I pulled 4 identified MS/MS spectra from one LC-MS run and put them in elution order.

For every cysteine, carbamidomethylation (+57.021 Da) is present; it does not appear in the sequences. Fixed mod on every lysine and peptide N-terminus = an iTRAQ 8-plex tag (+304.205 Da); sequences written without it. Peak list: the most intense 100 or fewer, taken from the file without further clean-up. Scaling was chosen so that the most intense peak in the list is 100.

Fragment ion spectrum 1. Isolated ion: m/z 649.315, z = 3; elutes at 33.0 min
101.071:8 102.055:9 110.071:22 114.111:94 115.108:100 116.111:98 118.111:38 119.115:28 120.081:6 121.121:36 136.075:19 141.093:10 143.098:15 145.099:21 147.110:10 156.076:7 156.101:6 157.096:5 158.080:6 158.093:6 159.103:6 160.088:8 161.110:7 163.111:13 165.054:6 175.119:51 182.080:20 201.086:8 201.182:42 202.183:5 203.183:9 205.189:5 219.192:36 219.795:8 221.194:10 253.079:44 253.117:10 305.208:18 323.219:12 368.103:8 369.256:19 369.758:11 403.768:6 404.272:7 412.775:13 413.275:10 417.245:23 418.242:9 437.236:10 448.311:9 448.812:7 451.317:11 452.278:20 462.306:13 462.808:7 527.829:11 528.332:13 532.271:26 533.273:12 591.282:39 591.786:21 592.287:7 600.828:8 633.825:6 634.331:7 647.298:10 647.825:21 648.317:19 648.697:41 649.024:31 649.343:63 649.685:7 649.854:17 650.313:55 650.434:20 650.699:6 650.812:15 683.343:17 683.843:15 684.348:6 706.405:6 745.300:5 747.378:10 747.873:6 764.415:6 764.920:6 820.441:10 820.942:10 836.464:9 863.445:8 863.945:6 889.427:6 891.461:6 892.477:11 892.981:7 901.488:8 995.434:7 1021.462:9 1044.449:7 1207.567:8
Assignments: 182.080 y1, 253.117 y2, 452.278 b1, 591.282 b7++, 683.343 b9++, 747.378 b10++, 101.071 immonium Q, 102.055 immonium E, 110.071 immonium H, 136.075 immonium Y, 114.111 reporter ion, 115.108 reporter ion, 116.111 reporter ion, 118.111 reporter ion, 119.115 reporter ion, 121.121 reporter ion, 591.786 b7++ M+1, 592.287 b7++ M+2, 683.843 b9++ M+1, 684.348 b9++ M+2
Top hit: FPHHDNELAQAEAY (confidence 0.99)
Modifications: only the fixed ones
Formula: C80[13C]7H124N23[15N]O27
Share of listed intensity explained: 37%
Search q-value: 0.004
Protein match: Cysteine--tRNA ligase, cytoplasmic (C7M84_014394, A0A3R7QHD6)
Protein's organism: Penaeus vannamei

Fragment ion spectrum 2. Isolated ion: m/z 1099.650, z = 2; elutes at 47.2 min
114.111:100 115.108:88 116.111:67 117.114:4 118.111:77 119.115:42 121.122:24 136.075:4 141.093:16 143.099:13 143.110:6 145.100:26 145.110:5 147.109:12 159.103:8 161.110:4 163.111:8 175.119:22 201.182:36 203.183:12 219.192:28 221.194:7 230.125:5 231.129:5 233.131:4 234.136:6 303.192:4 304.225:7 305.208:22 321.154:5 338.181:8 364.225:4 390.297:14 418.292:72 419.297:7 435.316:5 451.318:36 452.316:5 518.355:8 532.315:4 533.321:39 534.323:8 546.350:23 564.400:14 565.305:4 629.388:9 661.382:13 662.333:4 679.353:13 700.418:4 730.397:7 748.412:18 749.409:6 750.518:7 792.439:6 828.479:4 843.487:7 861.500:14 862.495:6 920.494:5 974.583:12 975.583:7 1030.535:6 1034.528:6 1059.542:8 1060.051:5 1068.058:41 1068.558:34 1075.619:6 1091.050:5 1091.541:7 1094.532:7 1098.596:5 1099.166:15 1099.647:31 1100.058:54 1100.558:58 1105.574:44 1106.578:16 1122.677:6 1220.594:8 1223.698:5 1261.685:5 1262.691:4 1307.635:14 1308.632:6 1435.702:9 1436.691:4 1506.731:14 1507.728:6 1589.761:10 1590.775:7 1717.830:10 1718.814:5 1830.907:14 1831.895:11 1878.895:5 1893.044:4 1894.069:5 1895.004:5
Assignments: 451.318 y1, 564.400 y2, 1122.677 y8, 1223.698 y9, 418.292 b1, 533.321 b2, 661.382 b3, 748.412 b4, 861.500 b5, 974.583 b6, 1075.619 b7, 1261.685 b9, 730.397 b4-H2O, 843.487 b5-H2O, 390.297 a1, 114.111 reporter ion, 115.108 reporter ion, 116.111 reporter ion, 117.114 reporter ion, 118.111 reporter ion, 119.115 reporter ion, 121.122 reporter ion, 419.297 b1 M+1, 534.323 b2 M+1, 862.495 b5 M+1, 975.583 b6 M+1, 1262.691 b9 M+1
Top hit: IDQSILTGESVSVIK isolated at M+1 (confidence 0.99)
Modifications: only the fixed ones
Formula: C83[13C]14H169N23[15N]2O31
Share of listed intensity explained: 45%
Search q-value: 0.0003

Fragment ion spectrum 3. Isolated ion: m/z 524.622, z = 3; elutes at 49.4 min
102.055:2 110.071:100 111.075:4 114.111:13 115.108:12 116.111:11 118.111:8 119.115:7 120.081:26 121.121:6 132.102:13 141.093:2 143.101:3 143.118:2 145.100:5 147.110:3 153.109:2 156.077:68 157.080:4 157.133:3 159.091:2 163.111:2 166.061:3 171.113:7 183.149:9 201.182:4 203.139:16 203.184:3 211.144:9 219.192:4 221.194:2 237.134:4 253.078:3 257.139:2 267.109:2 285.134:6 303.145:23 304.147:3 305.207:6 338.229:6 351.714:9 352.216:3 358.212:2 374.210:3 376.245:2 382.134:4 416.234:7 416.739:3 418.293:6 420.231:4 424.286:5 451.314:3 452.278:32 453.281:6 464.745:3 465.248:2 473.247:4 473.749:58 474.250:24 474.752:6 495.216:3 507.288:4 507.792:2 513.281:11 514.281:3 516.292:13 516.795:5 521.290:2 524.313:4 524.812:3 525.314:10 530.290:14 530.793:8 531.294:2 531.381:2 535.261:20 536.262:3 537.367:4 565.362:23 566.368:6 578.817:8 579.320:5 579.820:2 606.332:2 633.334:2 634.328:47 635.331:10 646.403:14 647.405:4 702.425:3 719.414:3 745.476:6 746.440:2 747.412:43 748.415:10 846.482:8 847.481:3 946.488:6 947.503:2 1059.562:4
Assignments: 156.077 y1, 303.145 y2, 416.234 y3, 513.281 y4, 257.139 y4++, 452.278 b1, 565.362 b2, 702.425 b3, 351.714 b3++, 946.488 b5, 473.749 b5++, 1059.562 b6, 530.290 b6++, 578.817 b7++, 285.134 y2-H2O, 464.745 b5-H2O++, 521.290 b6-H2O++, 424.286 a1, 537.367 a2, 183.149 internal-IP-CO, 211.144 internal-IP, 267.109 internal-HE, 358.212 internal-PLF, 382.134 internal-HED, 495.216 internal-IHED, 102.055 immonium E, 110.071 immonium H, 114.111 reporter ion, 115.108 reporter ion, 116.111 reporter ion, 118.111 reporter ion, 119.115 reporter ion, 121.121 reporter ion, 111.075 immonium H M+1, 157.080 y1 M+1, 304.147 y2 M+1, 352.216 b3++ M+1, 453.281 b1 M+1, 465.248 b5-H2O++ M+1, 474.250 b5++ M+1, 474.752 b5++ M+2, 514.281 y4 M+1, 530.793 b6++ M+1, 531.294 b6++ M+2, 566.368 b2 M+1, 579.320 b7++ M+1, 579.820 b7++ M+2
Top hit: FIHEDIPLFH (confidence 0.99)
Modifications: only the fixed ones
Formula: C69[13C]7H110N17[15N]O18
Share of listed intensity explained: 60%
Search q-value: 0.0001
Protein match: Selenoprotein M (SelM, A5J2A1)
Protein's organism: Penaeus vannamei

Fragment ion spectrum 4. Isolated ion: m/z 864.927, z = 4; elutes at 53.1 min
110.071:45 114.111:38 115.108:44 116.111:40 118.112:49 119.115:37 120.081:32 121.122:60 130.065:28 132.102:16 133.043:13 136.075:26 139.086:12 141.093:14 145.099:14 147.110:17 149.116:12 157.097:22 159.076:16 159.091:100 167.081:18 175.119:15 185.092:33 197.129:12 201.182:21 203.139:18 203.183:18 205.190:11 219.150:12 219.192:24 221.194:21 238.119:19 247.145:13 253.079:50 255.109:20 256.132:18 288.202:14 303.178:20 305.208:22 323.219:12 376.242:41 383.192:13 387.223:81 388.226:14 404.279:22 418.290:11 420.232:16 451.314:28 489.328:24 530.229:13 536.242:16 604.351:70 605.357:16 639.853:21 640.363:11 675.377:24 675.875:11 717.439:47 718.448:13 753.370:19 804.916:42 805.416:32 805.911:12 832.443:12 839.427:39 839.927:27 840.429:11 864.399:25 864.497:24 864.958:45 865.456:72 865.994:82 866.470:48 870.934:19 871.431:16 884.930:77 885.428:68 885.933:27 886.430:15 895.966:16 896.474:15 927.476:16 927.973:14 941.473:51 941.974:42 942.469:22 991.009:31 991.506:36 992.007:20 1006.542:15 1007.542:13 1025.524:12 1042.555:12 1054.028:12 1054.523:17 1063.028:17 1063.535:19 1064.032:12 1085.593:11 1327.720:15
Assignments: 132.102 y1, 203.139 y2, 387.223 y4, 376.242 b1, 489.328 b2, 604.351 b3, 717.439 b4, 639.853 b10++, 675.377 b11++, 804.916 b14++, 884.930 b15++, 941.473 b16++, 991.009 b17++, 1063.028 b19++, 1025.524 b18-H2O++, 1054.028 b19-H2O++, 157.097 internal-SP-CO, 159.076 internal-AS, 167.081 internal-SP-H2O, 185.092 internal-SP, 110.071 immonium H, 133.043 immonium C(cam), 159.091 immonium W, 114.111 reporter ion, 115.108 reporter ion, 116.111 reporter ion, 118.112 reporter ion, 119.115 reporter ion, 121.122 reporter ion, 388.226 y4 M+1, 605.357 b3 M+1, 675.875 b11++ M+1, 718.448 b4 M+1, 805.416 b14++ M+1, 805.911 b14++ M+2, 885.428 b15++ M+1, 885.933 b15++ M+2, 886.430 b15++ M+3, 941.974 b16++ M+1, 942.469 b16++ M+2, 991.506 b17++ M+1, 992.007 b17++ M+2, 1054.523 b19-H2O++ M+1, 1063.535 b19++ M+1, 1064.032 b19++ M+2
Top hit: AIDIPAQGHAASGDCIVSGWGALTEGGSSPSAL (confidence 0.99)
Modifications: only the fixed ones
Formula: C141[13C]7H234N41[15N]O51S
Share of listed intensity explained: 56%
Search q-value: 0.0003

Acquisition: Sampled organism(s): Penaeus vannamei. Sample conditions: material: hepatopancreas; treatment: white spot syndrome virus infection; time: 12 h post infection. Proteolysis: trypsin. The experiment used Q Exactive HF as its mass spectrometer.